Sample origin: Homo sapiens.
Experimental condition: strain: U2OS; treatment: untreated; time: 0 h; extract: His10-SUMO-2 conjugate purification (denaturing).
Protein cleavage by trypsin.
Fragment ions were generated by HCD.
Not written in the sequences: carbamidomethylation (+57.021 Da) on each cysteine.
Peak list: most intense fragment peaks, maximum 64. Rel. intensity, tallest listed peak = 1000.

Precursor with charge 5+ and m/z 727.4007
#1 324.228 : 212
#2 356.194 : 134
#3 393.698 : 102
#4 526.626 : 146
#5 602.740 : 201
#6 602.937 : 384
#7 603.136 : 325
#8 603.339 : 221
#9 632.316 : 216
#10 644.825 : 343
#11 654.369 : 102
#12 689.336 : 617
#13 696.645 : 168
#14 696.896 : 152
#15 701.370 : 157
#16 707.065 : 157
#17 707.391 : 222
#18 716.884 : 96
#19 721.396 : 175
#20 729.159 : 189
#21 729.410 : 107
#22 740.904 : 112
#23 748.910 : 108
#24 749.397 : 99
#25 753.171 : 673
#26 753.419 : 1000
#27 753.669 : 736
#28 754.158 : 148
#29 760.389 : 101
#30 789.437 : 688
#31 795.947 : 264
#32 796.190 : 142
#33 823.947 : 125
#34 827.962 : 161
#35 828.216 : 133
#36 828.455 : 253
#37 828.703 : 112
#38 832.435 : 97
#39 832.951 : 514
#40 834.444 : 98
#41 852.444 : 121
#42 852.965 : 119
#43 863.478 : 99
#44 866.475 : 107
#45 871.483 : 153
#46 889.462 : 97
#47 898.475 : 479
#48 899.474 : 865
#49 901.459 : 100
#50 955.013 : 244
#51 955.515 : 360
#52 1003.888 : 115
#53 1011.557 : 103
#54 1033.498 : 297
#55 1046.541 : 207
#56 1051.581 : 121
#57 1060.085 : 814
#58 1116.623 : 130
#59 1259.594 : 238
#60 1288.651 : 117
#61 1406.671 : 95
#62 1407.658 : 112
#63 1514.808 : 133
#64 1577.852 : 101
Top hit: AREFGAGPLFNQILPLLMSPTLEDQERHLLVK
ID confidence: fairly confident
Formula: C165H266N44O46S; Monoisotopic mass: 3631.9549 Da; Share of listed intensity explained: 48%; Backbone bonds with an ion: 14 of 31; Protein's organism: Homo sapiens; Residues whose order the peaks leave open: A1-A6, N11-Q12, T21-K32
Peak assignments: 740.904 [y12++], 1577.852 [y13+], 789.437 [y13++], 526.626 [y13+++], 832.951 [y14++], 898.475 [y15++], 955.013 [y16++], 1011.557 [y17++], 1060.085 [y18++], 1116.623 [y19++], 632.316 [b6+], 689.336 [b7+], 393.698 [b8++], 899.474 [b9+], 1046.541 [b10+], 1288.651 [b12+], 644.825 [b12++], 701.370 [b13++], 1514.808 [b14+], 823.947 [y14-H2O++], 889.462 [y15-H2O++], 748.910 [b14-H2O++], 749.397 [b14-NH3++], 871.483 [a9+], 324.228 [internal ILP], 356.194 [internal NQI], 955.515 [y16++ iso1]